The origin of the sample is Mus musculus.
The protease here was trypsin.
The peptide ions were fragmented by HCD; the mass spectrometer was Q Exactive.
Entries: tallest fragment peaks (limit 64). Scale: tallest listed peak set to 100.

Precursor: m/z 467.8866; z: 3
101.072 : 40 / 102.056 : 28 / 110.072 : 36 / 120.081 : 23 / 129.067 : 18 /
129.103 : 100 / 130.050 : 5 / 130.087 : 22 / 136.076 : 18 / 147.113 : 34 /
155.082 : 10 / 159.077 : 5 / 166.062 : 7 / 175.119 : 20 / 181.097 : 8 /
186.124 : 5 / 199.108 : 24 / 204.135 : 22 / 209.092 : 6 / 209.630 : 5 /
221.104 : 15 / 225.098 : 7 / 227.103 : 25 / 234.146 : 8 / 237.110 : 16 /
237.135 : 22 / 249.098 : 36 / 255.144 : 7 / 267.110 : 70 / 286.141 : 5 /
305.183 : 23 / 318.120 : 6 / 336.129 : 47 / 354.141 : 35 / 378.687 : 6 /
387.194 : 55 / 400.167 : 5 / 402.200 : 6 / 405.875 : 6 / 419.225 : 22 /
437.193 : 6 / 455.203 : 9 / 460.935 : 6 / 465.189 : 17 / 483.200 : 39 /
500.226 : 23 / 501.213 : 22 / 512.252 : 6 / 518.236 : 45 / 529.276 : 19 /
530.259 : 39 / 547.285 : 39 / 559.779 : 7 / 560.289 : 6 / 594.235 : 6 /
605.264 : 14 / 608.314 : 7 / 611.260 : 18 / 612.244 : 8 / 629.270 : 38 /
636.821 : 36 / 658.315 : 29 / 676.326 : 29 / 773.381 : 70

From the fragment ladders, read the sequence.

Charge 3+ and m/z 467.8866 put the neutral mass of the precursor at 1400.638 Da.

y ladder as read from the C-terminus, with water plus a proton (19.018) as the base:
y1 147.113: +128.095 = K
y2 204.135: +57.022 = G
y3 305.183: +101.048 = T
y4 419.225: +114.042 = N
y5 547.285: +128.060 = Q
y6 676.326: +129.041 = E
y7 773.381: +97.055 = P
Last y ion to MH+: 628.26 = a gap that this step does not resolve

We read the b series from the N-terminus, starting from a proton (1.007):
b2 267.110: +266.103 = a gap that may be E + H (this step gives no order)
b3 354.141: +87.031 = S
b4 501.213: +147.072 = F
b5 629.270: +128.057 = Q

These singly charged ions give only part of the sequence: <266.103>SFQPEQNTGK.

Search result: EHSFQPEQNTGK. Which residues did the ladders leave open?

266.103: EH, 266.102 by calculation
Whole peptide: calculated 1400.632 Da, measured 1400.638.

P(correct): 0.99
Marked peaks:
147.113: y1
204.135: y2
305.183: y3
419.225: y4
547.285: y5
676.326: y6
773.381: y7
387.194: y7²⁺
267.110: b2
354.141: b3
501.213: b4
629.270: b5
129.103: y1-H2O
130.087: y1-NH3
186.124: y2-H2O
402.200: y4-NH3
529.276: y5-H2O
530.259: y5-NH3
658.315: y6-H2O
249.098: b2-H2O
336.129: b3-H2O
483.200: b4-H2O
611.260: b5-H2O
612.244: b5-NH3
102.056: a1
159.077: int. TG
199.108: int. PE-CO
209.092: int. PE-H2O
225.098: int. HS
227.103: int. PE
500.226: int. HSFQ
101.072: Q immonium
110.072: H immonium
120.081: F immonium